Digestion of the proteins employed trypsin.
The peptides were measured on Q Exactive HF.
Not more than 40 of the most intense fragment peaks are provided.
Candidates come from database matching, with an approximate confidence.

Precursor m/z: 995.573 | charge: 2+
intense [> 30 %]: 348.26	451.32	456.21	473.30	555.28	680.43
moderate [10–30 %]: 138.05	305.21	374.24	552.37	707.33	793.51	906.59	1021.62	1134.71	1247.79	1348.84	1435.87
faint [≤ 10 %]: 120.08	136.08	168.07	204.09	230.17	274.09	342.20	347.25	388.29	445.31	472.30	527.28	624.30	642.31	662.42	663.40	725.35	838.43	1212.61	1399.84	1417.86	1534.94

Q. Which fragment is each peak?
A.
m/z 451.32: y1 +K(tmtpro)
m/z 552.37: y2 +T
m/z 680.43: y3 +Q
m/z 793.51: y4 +I
m/z 906.59: y5 +L
m/z 1021.62: y6 +D
m/z 1134.71: y7 +L
m/z 1247.79: y8 +L
m/z 1348.84: y9 +T
m/z 1435.87: y10 +S
m/z 1534.94: y11 +V
m/z 456.21: b1 +(tmtpro)-C(triox)
m/z 555.28: b2 +V
m/z 642.31: b3 +S
m/z 662.42: y3-18
m/z 663.40: y3-17
m/z 1417.86: y10-18
m/z 624.30: b3-18
m/z 725.35: b4-18
m/z 838.43: b5-18
m/z 527.28: a2
m/z 342.20: int(LLD)
m/z 305.21: cleaved tag

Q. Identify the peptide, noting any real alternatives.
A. (tmtpro)-C(triox)VSTLLDLIQTK(tmtpro) - 90%

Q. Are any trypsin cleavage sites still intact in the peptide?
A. It has none.

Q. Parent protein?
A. AP-1 complex subunit beta-1 (Ap1b1, P52303), residues 391 to 402; it is shared, with other genes numbering 1.

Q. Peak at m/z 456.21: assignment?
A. The m/z 456.21 peak is b1, meaning the first residue (C), charge 1+.

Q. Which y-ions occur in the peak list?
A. y1, y2, y3, y4, y5, y6, y7, y8, y9, y10 and y11.